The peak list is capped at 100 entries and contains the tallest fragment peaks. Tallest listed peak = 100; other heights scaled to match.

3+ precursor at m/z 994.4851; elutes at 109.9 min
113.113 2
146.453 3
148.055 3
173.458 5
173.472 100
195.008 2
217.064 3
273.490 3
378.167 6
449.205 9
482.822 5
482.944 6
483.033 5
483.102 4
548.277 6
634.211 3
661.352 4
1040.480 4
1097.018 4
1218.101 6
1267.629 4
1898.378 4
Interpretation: DVYAVLQLEAEEKEM(ox)QQSEAQINTAK
Match confidence: uncertain, 60%
Alternatives: another sequence or form (uncertain, 40%)
Observed mass: 2980.433 Da
Marked peaks: 449.21 [b4], 378.17 [b3], 548.28 [b5], 661.35 [b6], 1097.02 [y19²⁺], 1040.48 [y18²⁺]

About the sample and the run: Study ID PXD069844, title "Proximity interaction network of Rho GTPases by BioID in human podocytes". Species: Homo sapiens. Experimental condition: material: immortalized podocytes, streptavidin pulldown; treatment: BioID bait Cdc42; genotype: wild type. For digestion, trypsin was used. Source instrument: Orbitrap Fusion.